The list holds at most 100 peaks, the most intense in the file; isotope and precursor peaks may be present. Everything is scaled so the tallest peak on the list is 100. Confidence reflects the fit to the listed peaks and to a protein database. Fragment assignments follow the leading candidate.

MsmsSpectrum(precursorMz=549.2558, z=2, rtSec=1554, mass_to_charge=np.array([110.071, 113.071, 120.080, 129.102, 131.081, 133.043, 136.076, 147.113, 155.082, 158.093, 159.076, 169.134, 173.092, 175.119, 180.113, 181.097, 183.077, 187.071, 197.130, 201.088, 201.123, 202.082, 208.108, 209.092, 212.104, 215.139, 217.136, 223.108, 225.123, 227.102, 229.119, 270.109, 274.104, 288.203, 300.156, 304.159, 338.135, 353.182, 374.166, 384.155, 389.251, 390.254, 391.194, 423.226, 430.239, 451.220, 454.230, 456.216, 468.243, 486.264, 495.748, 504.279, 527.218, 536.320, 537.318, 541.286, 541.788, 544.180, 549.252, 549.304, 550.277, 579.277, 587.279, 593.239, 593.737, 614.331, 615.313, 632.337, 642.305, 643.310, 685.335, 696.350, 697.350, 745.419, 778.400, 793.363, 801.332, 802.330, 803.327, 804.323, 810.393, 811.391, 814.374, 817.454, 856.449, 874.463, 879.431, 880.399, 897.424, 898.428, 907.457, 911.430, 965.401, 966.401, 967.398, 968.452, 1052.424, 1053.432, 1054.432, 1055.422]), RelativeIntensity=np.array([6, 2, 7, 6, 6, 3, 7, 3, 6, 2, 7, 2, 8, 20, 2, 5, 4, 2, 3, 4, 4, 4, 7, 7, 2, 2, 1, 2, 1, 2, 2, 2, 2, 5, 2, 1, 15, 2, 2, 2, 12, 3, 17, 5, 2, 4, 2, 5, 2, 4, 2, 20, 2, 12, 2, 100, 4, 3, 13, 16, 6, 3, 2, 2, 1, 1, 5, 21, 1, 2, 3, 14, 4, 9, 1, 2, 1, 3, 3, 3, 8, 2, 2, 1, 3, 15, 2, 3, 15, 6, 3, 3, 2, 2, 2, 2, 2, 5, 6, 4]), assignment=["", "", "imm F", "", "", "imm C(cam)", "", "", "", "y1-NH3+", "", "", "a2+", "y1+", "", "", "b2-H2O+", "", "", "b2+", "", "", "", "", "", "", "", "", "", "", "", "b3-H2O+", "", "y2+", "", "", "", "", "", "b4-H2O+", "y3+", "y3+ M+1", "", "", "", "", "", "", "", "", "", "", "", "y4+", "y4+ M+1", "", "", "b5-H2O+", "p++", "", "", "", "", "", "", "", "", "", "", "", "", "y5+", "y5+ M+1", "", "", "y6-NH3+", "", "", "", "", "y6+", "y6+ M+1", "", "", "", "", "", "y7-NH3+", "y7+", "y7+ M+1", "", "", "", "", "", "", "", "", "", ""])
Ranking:
#1 EASNC[Carbamidomethyl]FTIR | near certain, 99%
Mods: carbamidomethylation on C5; Chemical formula: C45H72N14O16S; Calculated monoisotopic mass: 1096.4971 Da; Mass error: -0.1 ppm; Matched intensity: 26%; Bonds covered: 7 of 8

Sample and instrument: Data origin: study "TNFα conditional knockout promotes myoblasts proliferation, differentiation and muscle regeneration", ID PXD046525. In terms of species, the sample is from Mus musculus. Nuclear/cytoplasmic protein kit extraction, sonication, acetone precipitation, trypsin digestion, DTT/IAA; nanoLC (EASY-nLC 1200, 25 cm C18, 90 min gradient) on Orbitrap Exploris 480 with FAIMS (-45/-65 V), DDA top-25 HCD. Recorded for this sample: material: primary myoblasts; genotype: floxed control (Tnf flox); time: 2 days differentiation; extract: cytoplasmic protein fraction. Peptides were generated by digestion with trypsin. Mass spectrometer: Orbitrap Exploris 480. Fragmentation method: HCD.